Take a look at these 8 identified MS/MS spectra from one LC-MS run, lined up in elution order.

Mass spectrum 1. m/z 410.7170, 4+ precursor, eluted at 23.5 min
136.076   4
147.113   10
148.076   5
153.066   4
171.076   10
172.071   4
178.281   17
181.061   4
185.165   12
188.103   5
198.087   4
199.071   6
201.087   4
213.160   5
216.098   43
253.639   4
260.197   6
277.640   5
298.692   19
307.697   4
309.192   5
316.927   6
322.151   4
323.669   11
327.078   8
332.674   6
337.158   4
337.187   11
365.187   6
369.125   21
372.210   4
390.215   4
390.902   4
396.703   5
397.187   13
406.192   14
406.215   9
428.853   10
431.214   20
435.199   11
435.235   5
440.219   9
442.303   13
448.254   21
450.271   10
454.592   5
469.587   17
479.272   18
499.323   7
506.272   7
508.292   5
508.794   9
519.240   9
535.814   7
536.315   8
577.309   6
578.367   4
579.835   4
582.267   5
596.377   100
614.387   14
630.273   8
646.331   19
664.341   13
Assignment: TNPSHIAASM(ox)PGTVIK
ID confidence: 90%
Elemental formula: C70H118N20O23S
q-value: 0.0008
From protein: Pyruvate carboxylase (pyc, Q9KWU4)
Species: Bacillus subtilis
Peaks accounted for:
* 147.113 = y1
* 185.165 = VI-CO internal
* 188.103 = a2
* 198.087 = b2-H2O
* 199.071 = b2-NH3
* 213.160 = VI internal
* 216.098 = b2
* 260.197 = y2
* 298.692 = y6-H2O(2+)
* 307.697 = y6(2+)
* 322.151 = PSH internal
* 372.210 = y7-H2O(2+)
* 396.703 = b8(2+)
* 406.215 = parent-H2O(4+)
* 431.214 = b9-H2O(2+)
* 435.235 = PSHI internal
* 440.219 = b9(2+)
* 442.303 = y4-H2O
* 499.323 = y5-H2O
* 506.272 = PSHIA internal
* 577.309 = PSHIAA internal
* 596.377 = y6-H2O
* 614.387 = y6

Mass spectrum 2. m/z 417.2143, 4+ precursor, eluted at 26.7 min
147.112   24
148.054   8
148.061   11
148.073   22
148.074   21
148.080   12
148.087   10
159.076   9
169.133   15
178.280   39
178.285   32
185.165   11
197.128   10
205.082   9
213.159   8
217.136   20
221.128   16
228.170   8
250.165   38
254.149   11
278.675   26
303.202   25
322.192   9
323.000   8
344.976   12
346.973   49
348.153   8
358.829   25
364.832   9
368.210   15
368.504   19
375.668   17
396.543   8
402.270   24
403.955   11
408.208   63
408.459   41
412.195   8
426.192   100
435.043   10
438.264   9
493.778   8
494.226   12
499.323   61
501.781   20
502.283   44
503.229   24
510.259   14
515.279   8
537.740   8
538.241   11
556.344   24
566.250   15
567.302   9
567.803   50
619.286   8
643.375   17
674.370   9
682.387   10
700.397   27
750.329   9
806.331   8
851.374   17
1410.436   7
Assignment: TFTGPHGGGGPGSGPVGVK
ID confidence: 90%
Elemental formula: C73H112N22O23
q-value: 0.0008
From protein: Probable glycine dehydrogenase (decarboxylating) subunit 2 (gcvPB, P54377)
Species: Bacillus subtilis
Peaks accounted for:
* 147.112 = y1
* 221.128 = a2
* 228.170 = y2-H2O
* 250.165 = y5(2+)
* 254.149 = GPV internal
* 278.675 = y6(2+)
* 303.202 = y3
* 322.192 = y7(2+)
* 402.270 = y4
* 426.192 = b10-H2O(2+)
* 499.323 = y5
* 503.229 = b12-H2O(2+)
* 556.344 = y6
* 643.375 = y7
* 682.387 = y8-H2O
* 700.397 = y8
* 851.374 = b10-H2O

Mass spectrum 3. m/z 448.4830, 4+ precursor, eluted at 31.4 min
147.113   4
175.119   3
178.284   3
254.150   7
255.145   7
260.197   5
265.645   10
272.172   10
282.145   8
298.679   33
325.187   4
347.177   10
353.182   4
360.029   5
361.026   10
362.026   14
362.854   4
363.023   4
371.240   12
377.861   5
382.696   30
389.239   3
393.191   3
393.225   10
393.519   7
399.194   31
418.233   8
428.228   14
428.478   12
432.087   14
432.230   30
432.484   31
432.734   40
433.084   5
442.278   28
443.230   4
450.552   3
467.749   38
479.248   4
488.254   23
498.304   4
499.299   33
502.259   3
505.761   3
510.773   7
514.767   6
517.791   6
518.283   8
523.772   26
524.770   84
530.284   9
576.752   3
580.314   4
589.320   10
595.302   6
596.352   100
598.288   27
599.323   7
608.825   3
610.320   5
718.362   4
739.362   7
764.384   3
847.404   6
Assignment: HGVVHYAVANM(ox)PGAVPR
ID confidence: 99%
Elemental formula: C79H123N25O21S
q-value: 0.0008
From protein: Alanine dehydrogenase (ald, Q08352)
Species: Bacillus subtilis
Peaks accounted for:
* 175.119 = y1
* 255.145 = y2-NH3
* 265.645 = b5(2+)
* 272.172 = y2
* 298.679 = y6(2+)
* 325.187 = PGAV internal
* 347.177 = b6(2+)
* 371.240 = y3
* 382.696 = b7(2+)
* 393.225 = b4
* 399.194 = b11(3+)
* 432.230 = b8(2+)
* 432.484 = parent-CH4SO(4+)
* 432.734 = parent-CH4SO(4+) M+1
* 442.278 = y4
* 450.552 = b13(3+)
* 467.749 = b9(2+)
* 499.299 = y5
* 505.761 = y10-NH3(2+)
* 524.770 = b10(2+)
* 530.284 = b5
* 596.352 = y6
* 598.288 = b11(2+)
* 764.384 = b7

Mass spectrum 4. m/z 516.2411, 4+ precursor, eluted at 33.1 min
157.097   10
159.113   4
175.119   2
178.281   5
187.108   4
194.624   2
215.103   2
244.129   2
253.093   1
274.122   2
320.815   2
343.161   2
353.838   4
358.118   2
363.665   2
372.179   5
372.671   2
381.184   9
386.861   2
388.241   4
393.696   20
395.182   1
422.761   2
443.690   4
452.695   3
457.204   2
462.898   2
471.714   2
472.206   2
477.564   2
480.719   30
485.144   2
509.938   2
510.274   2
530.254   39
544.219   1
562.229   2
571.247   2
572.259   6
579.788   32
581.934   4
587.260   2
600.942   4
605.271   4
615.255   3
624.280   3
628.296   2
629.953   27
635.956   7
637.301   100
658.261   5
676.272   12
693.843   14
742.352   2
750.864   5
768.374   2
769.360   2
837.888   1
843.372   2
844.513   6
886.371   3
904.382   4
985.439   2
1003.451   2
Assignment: GVSGSC[+71.0371]NIDVVC[+71.0371]PEGDGRR
ID confidence: 90%
From protein: Protease 1 (P15636)
Species: Achromobacter lyticus
Peaks accounted for:
* 157.097 = b2
* 159.113 = VS-CO internal
* 175.119 = y1
* 187.108 = VS internal
* 194.624 = y3(2+)
* 215.103 = DV internal
* 244.129 = b3
* 274.122 = VC[+71.0371] internal
* 320.815 = y8(3+)
* 343.161 = NID internal
* 353.838 = y9(3+)
* 386.861 = y10(3+)
* 388.241 = y3
* 393.696 = y7(2+)
* 462.898 = y12(3+)
* 471.714 = y8-H2O(2+)
* 472.206 = y8-NH3(2+)
* 480.719 = y8(2+)
* 530.254 = y9(2+)
* 544.219 = b6-H2O
* 562.229 = b6
* 579.788 = y10(2+)
* 628.296 = y11-H2O(2+)
* 635.956 = y17(3+)
* 637.301 = y11(2+)
* 658.261 = b7-H2O
* 676.272 = b7
* 693.843 = y12(2+)
* 742.352 = y13-NH3(2+)
* 750.864 = y13(2+)
* 768.374 = y7-H2O
* 769.360 = y7-NH3
* 837.888 = y14(2+)
* 886.371 = b9-H2O
* 904.382 = b9
* 985.439 = b10-H2O
* 1003.451 = b10

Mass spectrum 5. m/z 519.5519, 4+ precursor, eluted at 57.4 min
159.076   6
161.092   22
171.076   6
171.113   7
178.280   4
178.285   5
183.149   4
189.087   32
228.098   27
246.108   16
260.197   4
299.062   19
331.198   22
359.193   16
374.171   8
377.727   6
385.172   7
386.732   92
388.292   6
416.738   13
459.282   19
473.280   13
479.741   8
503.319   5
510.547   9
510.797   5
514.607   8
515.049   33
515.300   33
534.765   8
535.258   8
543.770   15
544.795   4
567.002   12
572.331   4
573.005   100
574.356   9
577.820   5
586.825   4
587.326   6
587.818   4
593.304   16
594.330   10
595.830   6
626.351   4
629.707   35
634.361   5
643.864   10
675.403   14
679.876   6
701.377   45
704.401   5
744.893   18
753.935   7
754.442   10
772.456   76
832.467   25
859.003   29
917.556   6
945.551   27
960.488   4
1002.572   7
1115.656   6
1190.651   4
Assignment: STGLPLVLHGGTGIPTADIKK
ID confidence: 99%
Elemental formula: C93H159N25O28
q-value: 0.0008
From protein: Probable fructose-bisphosphate aldolase (fbaA, P13243)
Species: Bacillus subtilis
Peaks accounted for:
* 159.076 = TG internal
* 161.092 = a2
* 171.076 = b2-H2O
* 171.113 = GL internal
* 189.087 = b2
* 228.098 = b3-H2O
* 246.108 = b3
* 331.198 = a4
* 359.193 = b4
* 377.727 = y7-H2O(2+)
* 385.172 = PTAD internal
* 386.732 = y7(2+)
* 388.292 = y3
* 503.319 = y4
* 515.049 = parent-H2O(4+)
* 515.300 = parent-NH3(4+)
* 573.005 = y17(3+)
* 574.356 = y5
* 586.825 = b13-H2O(2+)
* 587.326 = b13-H2O(2+) M+1
* 595.830 = b13(2+)
* 626.351 = PTADIK internal
* 629.707 = y19(3+)
* 675.403 = y6
* 704.401 = y14(2+)
* 753.935 = y15(2+)
* 754.442 = y7-H2O
* 772.456 = y7
* 859.003 = y17(2+)
* 1190.651 = b13

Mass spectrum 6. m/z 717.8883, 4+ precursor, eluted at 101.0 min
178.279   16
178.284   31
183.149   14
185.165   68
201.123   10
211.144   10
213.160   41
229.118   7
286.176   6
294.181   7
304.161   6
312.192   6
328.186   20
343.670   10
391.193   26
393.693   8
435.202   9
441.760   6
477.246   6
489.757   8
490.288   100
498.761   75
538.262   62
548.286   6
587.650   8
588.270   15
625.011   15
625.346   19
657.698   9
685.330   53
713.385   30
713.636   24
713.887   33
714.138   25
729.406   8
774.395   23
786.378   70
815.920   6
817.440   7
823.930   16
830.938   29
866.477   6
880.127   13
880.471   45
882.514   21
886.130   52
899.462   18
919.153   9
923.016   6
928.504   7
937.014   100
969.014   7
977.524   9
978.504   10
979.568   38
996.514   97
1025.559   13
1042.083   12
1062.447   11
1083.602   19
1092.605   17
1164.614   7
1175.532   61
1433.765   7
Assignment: LVDLTNYLLTHPHELIPLTFFSER
ID confidence: 99%
Elemental formula: C135H206N32O37
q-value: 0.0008
From protein: Purine biosynthesis transcriptional repressor PurR (purR, P37551)
Species: Bacillus subtilis
Peaks accounted for:
* 183.149 = IP-CO internal
* 185.165 = a2
* 201.123 = DL-CO internal
* 211.144 = IP internal
* 213.160 = b2
* 229.118 = DL internal
* 294.181 = PLT-H2O internal
* 304.161 = y2
* 312.192 = PLT internal
* 328.186 = b3
* 391.193 = y3
* 393.693 = y6(2+)
* 477.246 = PHEL internal
* 489.757 = y8-H2O(2+)
* 498.761 = y8(2+)
* 538.262 = y4
* 625.011 = b16(3+)
* 625.346 = b16(3+) M+1
* 685.330 = y5
* 713.385 = parent-H2O(4+)
* 713.636 = parent-NH3(4+)
* 713.887 = parent-NH3(4+) M+1
* 714.138 = parent-NH3(4+) M+2
* 786.378 = y6
* 823.930 = b14(2+)
* 880.471 = b15(2+)
* 886.130 = y22(3+)
* 899.462 = y7
* 919.153 = y23(3+)
* 928.504 = b16-NH3(2+)
* 937.014 = b16(2+)
* 969.014 = y16(2+)
* 978.504 = y8-H2O
* 996.514 = y8
* 1025.559 = y17(2+)
* 1042.083 = b18(2+)
* 1083.602 = b19-H2O(2+)
* 1092.605 = b19(2+)

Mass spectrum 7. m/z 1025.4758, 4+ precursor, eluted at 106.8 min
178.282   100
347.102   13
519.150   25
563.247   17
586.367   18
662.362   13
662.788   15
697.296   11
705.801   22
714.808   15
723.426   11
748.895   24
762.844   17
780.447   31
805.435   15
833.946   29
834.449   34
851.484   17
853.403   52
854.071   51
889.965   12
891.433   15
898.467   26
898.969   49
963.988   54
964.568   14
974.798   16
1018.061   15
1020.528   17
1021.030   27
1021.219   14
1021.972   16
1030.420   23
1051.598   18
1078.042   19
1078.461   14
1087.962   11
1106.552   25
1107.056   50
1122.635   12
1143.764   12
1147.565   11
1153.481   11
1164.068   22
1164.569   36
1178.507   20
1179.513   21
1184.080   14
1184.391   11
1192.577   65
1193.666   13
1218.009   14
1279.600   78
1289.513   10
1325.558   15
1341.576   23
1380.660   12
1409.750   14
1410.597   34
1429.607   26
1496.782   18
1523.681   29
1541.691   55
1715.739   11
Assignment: DSFNVVDHYTYSIC[+71.0371]GDGDLMEGISSEAASLAGHLQLGR
ID confidence: 90%
From protein: Transketolase (tkt, P45694)
Species: Bacillus subtilis
Peaks accounted for:
* 347.102 = C[+71.0371]GD internal
* 563.247 = b5
* 586.367 = y5
* 705.801 = b12-H2O(2+)
* 714.808 = b12(2+)
* 723.426 = y6
* 748.895 = y15(2+)
* 780.447 = y7
* 805.435 = y16(2+)
* 833.946 = y17(2+)
* 834.449 = y17(2+) M+1
* 851.484 = y8
* 853.403 = y25(3+)
* 898.467 = y18(2+)
* 898.969 = y18(2+) M+1
* 963.988 = y19(2+)
* 964.568 = y9
* 1020.528 = y20(2+)
* 1021.030 = y20(2+) M+1
* 1021.219 = parent-NH3(4+)
* 1030.420 = b18(2+)
* 1051.598 = y10
* 1078.042 = y21(2+)
* 1106.552 = y22(2+)
* 1107.056 = y22(2+) M+1
* 1122.635 = y11
* 1164.068 = y23(2+)
* 1164.569 = y23(2+) M+1
* 1178.507 = b10
* 1179.513 = b10 M+1
* 1192.577 = y24(2+)
* 1193.666 = y12
* 1279.600 = y25(2+)
* 1341.576 = b11
* 1409.750 = y14
* 1410.597 = b12-H2O
* 1496.782 = y15
* 1523.681 = b13-H2O
* 1541.691 = b13
* 1715.739 = b14

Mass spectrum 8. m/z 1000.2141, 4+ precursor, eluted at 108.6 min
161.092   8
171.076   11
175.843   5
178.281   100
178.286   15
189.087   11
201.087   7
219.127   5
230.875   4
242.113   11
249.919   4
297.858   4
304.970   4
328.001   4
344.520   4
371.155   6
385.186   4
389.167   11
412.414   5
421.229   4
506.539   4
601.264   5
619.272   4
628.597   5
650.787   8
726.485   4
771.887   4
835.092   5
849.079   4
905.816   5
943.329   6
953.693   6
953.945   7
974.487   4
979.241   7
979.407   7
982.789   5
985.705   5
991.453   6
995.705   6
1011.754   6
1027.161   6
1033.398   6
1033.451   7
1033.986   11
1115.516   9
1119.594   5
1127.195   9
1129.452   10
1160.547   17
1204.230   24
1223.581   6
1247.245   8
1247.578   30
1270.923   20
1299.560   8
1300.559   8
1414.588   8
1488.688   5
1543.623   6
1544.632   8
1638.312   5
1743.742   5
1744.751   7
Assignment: TSAEMVDWYEELVSKYPIISIEDGLDENDWEGHK
ID confidence: 90%
Elemental formula: C178H261N41O62S
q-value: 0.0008
From protein: Enolase (eno, P37869)
Species: Bacillus subtilis
Peaks accounted for:
* 161.092 = a2
* 171.076 = b2-H2O
* 189.087 = b2
* 242.113 = b3-H2O
* 371.155 = b4-H2O
* 389.167 = b4
* 601.264 = b6-H2O
* 619.272 = b6
* 995.705 = parent-H2O(4+)
* 1033.986 = y18(2+)
* 1115.516 = y19(2+)
* 1127.195 = y28(3+)
* 1129.452 = y9
* 1299.560 = y11
* 1300.559 = y11 M+1
* 1414.588 = y12
* 1543.623 = y13
* 1544.632 = y13 M+1
* 1743.742 = y15
* 1744.751 = y15 M+1

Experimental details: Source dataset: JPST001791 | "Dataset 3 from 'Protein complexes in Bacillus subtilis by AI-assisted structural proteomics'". Sample from Bacillus subtilis subsp. subtilis str. 168. The peptides result from digestion with trypsin. The mass spectrometer used for acquisition was Orbitrap Fusion Lumos.